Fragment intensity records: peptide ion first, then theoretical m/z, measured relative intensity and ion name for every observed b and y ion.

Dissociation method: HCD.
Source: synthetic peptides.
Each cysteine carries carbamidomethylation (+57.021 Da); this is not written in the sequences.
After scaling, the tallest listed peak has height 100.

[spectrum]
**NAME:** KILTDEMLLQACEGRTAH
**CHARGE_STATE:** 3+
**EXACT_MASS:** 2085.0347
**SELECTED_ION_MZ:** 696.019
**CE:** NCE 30
        mass    Rel. Int.   Annotation
     156.077          100           y1
     227.114            6           y2
     242.186           16           b2
     271.146            3         y5^2
     328.162            5           y3
     335.667            2         y6^2
     355.270           11           b3
     415.682           15         y7^2
     451.201           18         y8^2
     456.318            2           b4
     472.760            9         b8^2
     484.263            4           y4
     515.230           16         y9^2
     529.302            4         b9^2
     541.284           26           y5
     571.345            7           b5
     571.772           18        y10^2
     628.314           10        y11^2
     670.327           25           y6
     693.834            9        y12^2
     700.388           15           b6
     758.356           11        y13^2
     815.869           11        y14^2
     830.357           57           y7
     831.428           36           b7
     866.393           38        y15^2
     879.948            3        b15^2
     901.394           81           y8
     922.935           75        y16^2
     930.471            3        b16^2
     944.512           54           b8
     965.990           16        b17^2
     979.477           19        y17^2
    1029.453           45           y9
    1057.596           22           b9
    1142.537           22          y10
    1255.621            9          y11

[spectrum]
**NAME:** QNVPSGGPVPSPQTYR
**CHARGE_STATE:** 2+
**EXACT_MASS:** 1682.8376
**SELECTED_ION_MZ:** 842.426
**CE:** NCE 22
        mass    Rel. Int.   Annotation
     175.119            7           y1
     243.109           28           b2
     338.182            4           y2
     342.177           79           b3
     439.230            5           y3
     522.777            1         y9^2
     526.262            3           b5
     579.799            1        y11^2
     583.283            3           b6
     640.305            7           b7
     664.341           17           y5
     671.841           95        y13^2
     721.375           24        y14^2
     751.373            3           y6
     778.397            2        y15^2
     836.426           30           b9
     848.426           89           y7
    1020.511            5          b11
    1044.547           16           y9
    1101.569            9          y10
    1158.590            8          y11
    1245.622            6          y12
    1342.675          100          y13
    1441.743            3          y14
    1509.733            2          b15

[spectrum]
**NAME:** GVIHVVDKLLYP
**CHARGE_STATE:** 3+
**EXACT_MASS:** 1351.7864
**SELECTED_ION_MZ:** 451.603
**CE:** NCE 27
        mass    Rel. Int.   Annotation
     116.071          100           y1
     157.097            8           b2
     270.181            2           b3
     279.134           13           y2
     407.240            9           b4
     424.753            2         b8^2
     481.295           11         b9^2
     506.309           17           b5
     537.837           10        b10^2
     542.313            6         y9^2
     598.856            8        y10^2
     605.377           41           b6
     619.369            4        b11^2
     720.404            5           b7
     748.424            2           y6
     847.492            2           y7
     848.499            6           b8
     946.561            2           y8
     961.583            6           b9
    1074.667            4          b10

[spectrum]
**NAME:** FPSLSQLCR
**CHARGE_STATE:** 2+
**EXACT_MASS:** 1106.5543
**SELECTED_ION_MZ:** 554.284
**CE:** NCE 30
        mass    Rel. Int.   Annotation
     175.119            5           y1
     245.128           15           b2
     332.160           10           b3
     332.166           10         y5^2
     335.150            5           y2
     432.224            1         y7^2
     445.245            2           b4
     448.234            6           y3
     480.750          100         y8^2
     532.277            1           b5
     576.292           10           y4
     660.335            1           b6
     663.324           47           y5
     773.419            1           b7
     776.408           22           y6
     863.440           72           y7
     960.493           15           y8

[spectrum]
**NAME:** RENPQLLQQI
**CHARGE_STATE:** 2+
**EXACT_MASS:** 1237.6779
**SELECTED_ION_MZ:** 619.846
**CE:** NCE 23
        mass    Rel. Int.   Annotation
     132.102            4           y1
     260.160           46           y2
     313.156            5         b5^2
     369.698           21         b6^2
     388.219           24           y3
     400.194           18           b3
     426.240           28         b7^2
     490.270           15         b8^2
     501.303           12           y4
     554.299           37         b9^2
     614.387            5           y5
     625.305           24           b5
     738.389           75           b6
     839.499           13           y7
     851.473           99           b7
     979.532          100           b8
    1107.591            7           b9

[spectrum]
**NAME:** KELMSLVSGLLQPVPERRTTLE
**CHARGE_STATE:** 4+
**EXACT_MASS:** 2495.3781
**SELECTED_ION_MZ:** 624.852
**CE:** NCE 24
        mass    Rel. Int.   Annotation
     148.060           49           y1
     258.145            3           b2
     261.145            9           y2
     371.229            4           b3
     401.231            8         b7^2
     444.747            5         b8^2
     480.272            5        y12^3
     501.272            7         y8^2
     502.269            2           b4
     529.799            7        b10^2
     550.807           22         y9^2
     565.984           12        y15^3
     586.341            6        b11^2
     589.301           12           b5
     599.007            7        y16^3
     599.333           71        y10^2
     619.341           11           y5
     663.362           52        y11^2
     702.385           51           b6
     719.904           50        y12^2
     776.446           10        y13^2
     801.454           17           b7
     804.957           36        y14^2
     848.473          100        y15^2
     898.007            9        y16^2
     945.507           11           b9
    1058.591            7          b10
    1100.606            6           y9

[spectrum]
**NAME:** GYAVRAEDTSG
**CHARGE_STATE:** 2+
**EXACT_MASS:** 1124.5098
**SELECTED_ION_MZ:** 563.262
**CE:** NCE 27
        mass    Rel. Int.   Annotation
     163.071          100           y2
     221.092           55           b2
     264.119           13           y3
     292.129           35           b3
     374.193            1         b7^2
     379.146            5           y4
     391.198            4           b4
     417.701            1         y8^2
     431.706            6         b8^2
     453.220            3         y9^2
     482.230           23         b9^2
     525.746            9        b10^2
     534.751            1        y10^2
     547.299           15           b5
     579.226            2           y6
     618.336            6           b6
     735.327           24           y7
     747.378           32           b7
     834.395           28           y8
     862.405           56           b8
     905.432           64           y9
     963.453           79           b9
    1050.485            1          b10

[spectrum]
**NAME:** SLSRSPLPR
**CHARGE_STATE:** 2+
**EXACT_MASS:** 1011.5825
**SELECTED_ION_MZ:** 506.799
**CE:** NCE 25
        mass    Rel. Int.   Annotation
     175.119           36           y1
     201.123           19           b2
     272.172           41           y2
     444.257           15           b4
     482.309           16           y4
     569.341           62           y5
     628.341           12           b6
     741.425          100           b7
     838.478           20           b8

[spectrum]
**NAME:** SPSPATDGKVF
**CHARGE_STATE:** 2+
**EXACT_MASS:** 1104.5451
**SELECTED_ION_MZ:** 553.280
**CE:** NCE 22
        mass    Rel. Int.   Annotation
     166.086           27           y1
     185.092           54           b2
     265.155           26           y2
     272.124           50           b3
     369.177            3           b4
     393.250            1           y3
     417.721           46         y8^2
     421.206           11         b9^2
     440.214           11           b5
     450.271           13           y4
     461.237          100         y9^2
     470.740           91        b10^2
     509.764           29        y10^2
     541.262            6           b6
     565.298           10           y5
     656.289           10           b7
     666.346           17           y6
     713.310            3           b8
     737.383           10           y7
     834.436           74           y8
     841.405           24           b9
     921.468           30           y9
     940.473           14          b10

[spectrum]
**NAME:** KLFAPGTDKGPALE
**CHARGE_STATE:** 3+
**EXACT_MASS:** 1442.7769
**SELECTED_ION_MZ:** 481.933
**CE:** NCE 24
        mass    Rel. Int.   Annotation
     148.060          100           y1
     242.186            4           b2
     261.145           22           y2
     307.687            1         b6^2
     358.211            1         b7^2
     365.193            1         y7^2
     389.255           11           b3
     415.716            2         y8^2
     429.234            1           y4
     460.292           67           b4
     486.256            3           y5
     492.753            6        y10^2
     508.282            3        b10^2
     528.272            1        y11^2
     556.809            2        b11^2
     557.345            2           b5
     592.327           57        b12^2
     614.351           11           y6
     614.366           11           b6
     648.869           69        b13^2
     715.414            5           b7
     729.378            8           y7
     830.425            7           y8
     830.441            7           b8
     887.447            3           y9
     958.536            2           b9
    1055.537            2          y11

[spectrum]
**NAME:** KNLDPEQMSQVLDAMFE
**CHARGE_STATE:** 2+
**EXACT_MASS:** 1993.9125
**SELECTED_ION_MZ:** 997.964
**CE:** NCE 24
        mass    Rel. Int.   Annotation
     148.060            2           y1
     243.145            1           b2
     295.129           49           y2
     356.229            3           b3
     426.169           16           y3
     471.256           26           b4
     497.206            7           y4
     586.274            2        b10^2
     612.233            7           y5
     635.808           11        b11^2
     692.350            7        b12^2
     697.352            5           b6
     725.317           10           y6
     749.864           27        b13^2
     785.383          100        b14^2
     824.386            5           y7
     825.410            8           b7
     850.903           54        b15^2
     924.437           29        b16^2
     952.444            2           y8
     956.451           10           b8
    1039.476            2           y9
    1043.483            4           b9
    1170.517            2          y10
    1171.541            8          b10
    1270.610           10          b11
    1298.576            1          y11
    1383.694            6          b12
    1498.721            2          b13
    1524.671            1          y13
    1569.758            1          b14

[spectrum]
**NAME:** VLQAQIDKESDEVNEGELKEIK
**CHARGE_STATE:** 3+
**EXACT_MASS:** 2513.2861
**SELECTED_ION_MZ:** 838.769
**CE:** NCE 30
        mass    Rel. Int.   Annotation
     147.113           42           y1
     213.160           74           b2
     260.197           57           y2
     341.218           81           b3
     389.239           27           y3
     408.745           11         y7^2
     412.255           33           b4
     473.266            6         y8^2
     517.334           29           y4
     530.288           35         y9^2
     540.314           24           b5
     579.822           21        y10^2
     614.314           24        b11^2
     630.419           23           y5
     644.343           13        y11^2
     653.398           17           b6
     678.836           25        b12^2
     701.857            6        y12^2
     809.894            8        y14^2
     816.483           79           y7
     873.941           29        y15^2
     931.455           46        y16^2
     945.525           39           y8
     987.997           29        y17^2
    1025.563           12           b9
    1052.026           27        y18^2
    1059.568          100           y9
    1087.545           88        y19^2
    1112.595            8          b10
    1128.056           22        b20^2
    1151.574           35        y20^2
    1158.636           23          y10
    1184.598            6        b21^2
    1208.116            6        y21^2
    1227.622           17          b11
    1287.679           14          y11
    1356.664           27          b12
    1455.733           11          b13
    1489.738           14          y13
    1618.781            9          y14

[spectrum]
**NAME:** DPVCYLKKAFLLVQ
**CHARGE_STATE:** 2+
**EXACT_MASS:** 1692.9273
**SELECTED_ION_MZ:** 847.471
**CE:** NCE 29
        mass    Rel. Int.   Annotation
     147.076           14           y1
     213.087           38           b2
     246.145           15           y2
     312.155           59           b3
     359.229            8           y3
     472.186           39           b4
     472.313            3           y4
     538.284            5         b9^2
     611.818            9        b10^2
     619.381            5           y5
     635.249           28           b5
     668.360           51        b11^2
     691.897           10        y11^2
     724.902           84        b12^2
     741.431            5        y12^2
     748.333           30           b6
     774.436          100        b13^2
     789.957           67        y13^2
     818.513            5           y7
     876.428            4           b7
     946.608            7           y8
    1004.523            7           b8
    1059.693            5           y9
    1075.560            9           b9
    1222.629            8          b10
    1335.713           11          b11
    1382.786            5          y11
    1448.797            4          b12

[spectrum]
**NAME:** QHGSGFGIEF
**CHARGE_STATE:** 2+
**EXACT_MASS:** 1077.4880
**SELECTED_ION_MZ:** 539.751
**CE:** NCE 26
        mass    Rel. Int.   Annotation
     166.086          100           y1
     295.129           20           y2
     392.690            9         b8^2
     457.212           12         b9^2
     614.268           11           b6
     671.290           45           b7
     784.374           76           b8